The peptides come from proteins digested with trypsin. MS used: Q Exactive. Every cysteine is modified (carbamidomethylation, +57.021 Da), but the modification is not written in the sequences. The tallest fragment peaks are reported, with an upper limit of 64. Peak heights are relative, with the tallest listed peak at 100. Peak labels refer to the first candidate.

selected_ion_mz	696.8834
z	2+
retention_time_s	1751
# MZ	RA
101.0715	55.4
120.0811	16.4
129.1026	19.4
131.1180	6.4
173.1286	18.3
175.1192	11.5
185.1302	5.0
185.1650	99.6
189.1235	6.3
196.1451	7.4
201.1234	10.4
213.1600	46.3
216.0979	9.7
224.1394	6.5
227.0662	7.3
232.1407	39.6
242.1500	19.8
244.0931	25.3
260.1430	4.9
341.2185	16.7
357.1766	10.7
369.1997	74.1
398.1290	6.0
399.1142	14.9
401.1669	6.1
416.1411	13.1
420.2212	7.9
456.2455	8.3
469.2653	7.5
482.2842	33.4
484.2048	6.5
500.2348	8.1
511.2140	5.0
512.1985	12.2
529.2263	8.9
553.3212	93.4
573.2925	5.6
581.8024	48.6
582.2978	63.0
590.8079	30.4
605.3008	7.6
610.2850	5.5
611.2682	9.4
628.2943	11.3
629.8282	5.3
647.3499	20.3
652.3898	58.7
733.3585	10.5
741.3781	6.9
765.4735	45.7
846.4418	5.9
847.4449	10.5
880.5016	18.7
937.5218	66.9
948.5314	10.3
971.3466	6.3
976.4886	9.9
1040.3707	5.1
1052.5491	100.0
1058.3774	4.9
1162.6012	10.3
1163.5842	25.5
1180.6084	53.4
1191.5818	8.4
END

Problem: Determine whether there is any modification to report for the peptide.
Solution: The answer is no.

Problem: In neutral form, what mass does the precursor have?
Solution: A neutral mass of 1391.752 Da follows from (m/z − 1.00728) × 2.

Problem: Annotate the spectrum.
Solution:
175.1192,y1
232.1407,y2
369.1997,y3
482.2842,y4
553.3212,y5
652.3898,y6
765.4735,y7
880.5016,y8
937.5218,y9
469.2653,y9(2+)
1052.5491,y10
1180.6084,y11
590.8079,y11(2+)
647.3499,y12(2+)
213.1600,b2
341.2185,b3
456.2455,b4
628.2943,b6
741.3781,b7
1162.6012,y11-18
1163.5842,y11-17
581.8024,y11-18(2+)
582.2978,y11-17(2+)
610.2850,b6-18
611.2682,b6-17
185.1650,a2
185.1302,int AI
216.0979,int QD-28
242.1500,int LQ
244.0931,int QD
357.1766,int LQD
401.1669,int DGDL
416.1411,int QDGD
101.0715,immonium Q

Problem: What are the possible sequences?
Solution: VLQDGDLVAIHGR (confidence 0.99)

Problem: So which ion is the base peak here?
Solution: Assignment for m/z 1052.5491: y10, i.e. the last 10 residues (DGDLVAIHGR), charge 1+.

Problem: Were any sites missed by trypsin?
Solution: The peptide contains none.